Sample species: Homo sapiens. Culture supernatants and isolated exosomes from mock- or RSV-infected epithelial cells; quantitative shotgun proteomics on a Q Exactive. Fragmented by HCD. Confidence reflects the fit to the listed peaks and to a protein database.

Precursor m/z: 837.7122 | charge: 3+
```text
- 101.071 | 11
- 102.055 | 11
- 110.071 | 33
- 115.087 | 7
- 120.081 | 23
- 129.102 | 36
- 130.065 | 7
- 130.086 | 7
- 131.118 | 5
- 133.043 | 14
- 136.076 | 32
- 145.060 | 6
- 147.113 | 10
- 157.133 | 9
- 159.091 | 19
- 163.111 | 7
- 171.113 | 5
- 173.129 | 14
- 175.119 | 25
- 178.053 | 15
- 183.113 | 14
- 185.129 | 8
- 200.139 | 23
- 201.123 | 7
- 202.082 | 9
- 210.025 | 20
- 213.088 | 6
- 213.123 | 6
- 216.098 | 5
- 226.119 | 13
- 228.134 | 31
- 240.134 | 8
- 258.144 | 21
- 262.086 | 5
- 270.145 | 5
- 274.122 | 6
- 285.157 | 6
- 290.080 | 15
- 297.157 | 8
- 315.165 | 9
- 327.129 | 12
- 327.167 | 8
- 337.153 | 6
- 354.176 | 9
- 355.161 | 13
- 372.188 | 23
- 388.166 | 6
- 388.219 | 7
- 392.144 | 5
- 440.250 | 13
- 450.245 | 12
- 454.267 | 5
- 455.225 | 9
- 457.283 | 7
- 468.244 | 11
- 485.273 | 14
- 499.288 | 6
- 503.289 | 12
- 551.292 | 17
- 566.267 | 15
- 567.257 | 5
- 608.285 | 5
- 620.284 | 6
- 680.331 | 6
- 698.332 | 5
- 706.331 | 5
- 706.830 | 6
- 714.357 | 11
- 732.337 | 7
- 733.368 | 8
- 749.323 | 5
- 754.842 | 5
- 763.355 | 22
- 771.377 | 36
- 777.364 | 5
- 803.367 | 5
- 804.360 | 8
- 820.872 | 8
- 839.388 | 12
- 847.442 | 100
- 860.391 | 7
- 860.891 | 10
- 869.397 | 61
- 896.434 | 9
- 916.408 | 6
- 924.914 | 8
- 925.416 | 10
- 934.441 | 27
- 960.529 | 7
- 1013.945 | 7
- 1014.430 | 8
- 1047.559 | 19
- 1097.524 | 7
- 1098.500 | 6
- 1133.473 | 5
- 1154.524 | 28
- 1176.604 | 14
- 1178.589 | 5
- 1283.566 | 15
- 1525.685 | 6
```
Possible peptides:
1. SGLNLC(+57.02)EPN(+0.98)NKEGYYGYTGAFR (prob. 0.90)
2. SGLNLC(+57.02)EPNN(+0.98)KEGYYGYTGAFR (prob. 0.05)
Too few site-determining ions to place the modification firmly.
Modifications: carbamidomethylation on C6 and deamidation on N9
Formula: C110H159N29O37S
Calculated monoisotopic mass: 2510.1172 Da
Matched intensity: 43%
Bond coverage: 16 of 21
Protein match: Serotransferrin (TF, P02787)
Taxon: Homo sapiens
Observed mass: 2510.115 Da
Identified fragments, taking the likeliest candidate:
- 102.055: Imm-E
- 120.081: Imm-F
- 133.043: Imm-C(cam)
- 136.076: Imm-Y
- 145.060: b_2
- 175.119: y_1
- 240.134: b_3-H2O
- 258.144: b_3
- 285.157: int(GLN)
- 297.157: int(KEG-H2O)
- 315.165: int(KEG)
- 327.129: int(PN(+0.98)N)
- 354.176: b_4-H2O
- 355.161: b_4-NH3
- 372.188: b_4
- 388.166: int(NLC(+57.02))
- 450.245: y_4
- 455.225: int(PN(+0.98)NK)
- 468.244: b_5-NH3
- 485.273: b_5
- 551.292: y_5
- 706.331: y_12++
- 706.830: y_12++ isotope
- 714.357: y_6
- 754.842: y_13-NH3++
- 763.355: y_13++
- 771.377: y_7
- 820.872: y_14++
- 860.391: y_15-H2O++
- 860.891: y_15-NH3++
- 869.397: y_15++
- 924.914: y_16-H2O++
- 925.416: y_16-H2O++ isotope
- 934.441: y_8
- 1154.524: y_10
- 1283.566: y_11